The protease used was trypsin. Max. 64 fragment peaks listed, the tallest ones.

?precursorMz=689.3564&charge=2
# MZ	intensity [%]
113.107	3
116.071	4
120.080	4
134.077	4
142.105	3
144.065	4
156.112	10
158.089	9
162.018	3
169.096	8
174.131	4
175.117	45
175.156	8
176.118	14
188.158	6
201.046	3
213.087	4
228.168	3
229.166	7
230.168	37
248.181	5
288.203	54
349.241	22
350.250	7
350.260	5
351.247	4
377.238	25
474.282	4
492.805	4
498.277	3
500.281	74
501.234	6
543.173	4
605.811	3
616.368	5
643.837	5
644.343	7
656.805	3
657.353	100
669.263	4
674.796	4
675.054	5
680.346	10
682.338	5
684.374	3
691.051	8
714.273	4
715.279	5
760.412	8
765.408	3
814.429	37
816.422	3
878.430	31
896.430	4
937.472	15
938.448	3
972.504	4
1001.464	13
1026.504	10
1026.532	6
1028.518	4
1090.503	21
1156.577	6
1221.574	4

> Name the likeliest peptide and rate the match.
  [+229.1629]-FPAAM[+15.9949]DPDLR (confidence 98%)

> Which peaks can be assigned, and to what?
120.080 F immonium, 169.096 internal PA, 175.117 y1+, 176.118 y1+ isotope, 213.087 internal DP, 230.168 cleaved tag, 288.203 y2+, 349.241 a1+, 377.238 b1+, 500.281 y4+, 501.234 y9++, 616.368 b4+, 657.353 parent-CH4SO++, 680.346 parent-H2O++, 814.429 b6-CH4SO+, 878.430 b6+, 937.472 y9-CH4SO+, 1001.464 y9+, 1026.504 b8-CH4SO+, 1090.503 b8+

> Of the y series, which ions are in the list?
y1, y2, y4 and y9.

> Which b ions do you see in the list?
b1, b4, b6 and b8.

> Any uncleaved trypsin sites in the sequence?
It has none.

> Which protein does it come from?
WD_REPEATS_REGION domain-containing protein (HaLaN_09224, A0A699YVX8, Haematococcus lacustris), residues 160 to 169 (shared; other genes: 1).